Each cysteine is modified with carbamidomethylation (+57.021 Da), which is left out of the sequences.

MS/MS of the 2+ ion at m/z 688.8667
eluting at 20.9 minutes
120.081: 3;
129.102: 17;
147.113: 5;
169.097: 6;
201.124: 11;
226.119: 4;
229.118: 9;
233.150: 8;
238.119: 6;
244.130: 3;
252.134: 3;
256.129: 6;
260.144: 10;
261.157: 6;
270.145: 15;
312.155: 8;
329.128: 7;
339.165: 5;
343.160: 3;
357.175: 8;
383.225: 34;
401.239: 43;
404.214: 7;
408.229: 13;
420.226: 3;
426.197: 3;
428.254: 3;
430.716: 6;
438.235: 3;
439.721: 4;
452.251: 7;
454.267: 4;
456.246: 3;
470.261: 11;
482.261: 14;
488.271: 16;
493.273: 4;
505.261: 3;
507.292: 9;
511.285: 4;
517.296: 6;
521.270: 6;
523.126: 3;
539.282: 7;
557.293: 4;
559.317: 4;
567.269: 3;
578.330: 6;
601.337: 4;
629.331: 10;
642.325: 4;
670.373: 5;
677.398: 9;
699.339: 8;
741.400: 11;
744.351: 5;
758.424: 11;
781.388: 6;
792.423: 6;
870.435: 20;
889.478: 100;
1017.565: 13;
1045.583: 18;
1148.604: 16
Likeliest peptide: EVMKPDVAVFNK (firm)
Mods: none; Precursor error: +1.4 ppm; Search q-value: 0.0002; Precursor neutral mass: 1375.719 Da; Stretches of unproven order: E1-V2
Ions assigned: 147.113 y1 | 261.157 y2 | 408.229 y3 | 507.292 y4 | 578.330 y5 | 677.398 y6 | 792.423 y7 | 889.478 y8 | 1017.565 y9 | 1148.604 y10 | 229.118 b2 | 870.435 b8 | 129.102 y1-H2O | 244.130 y2-NH3 | 781.388 b7-H2O | 201.124 a2 | 312.155 int(PDV) | 482.261 int(PDVAV) | 629.331 int(PDVAVF) | 120.081 immonium F
Likely also present: CPASTVQILGAEK [z=2] - 329.128 b3 | 404.214 y4 | 517.296 y5 | 1045.583 y10

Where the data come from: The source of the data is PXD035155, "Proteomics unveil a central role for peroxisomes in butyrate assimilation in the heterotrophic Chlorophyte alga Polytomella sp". This sample is of Polytomella sp. SAG 198.80 origin. Recorded for this sample: strain: SAG 198.80; material: cells; medium: HBP medium with butyrate (1 gC/L); time: exponential growth phase. Digestion was done with trypsin. Mass spectrometer used: Q Exactive HF.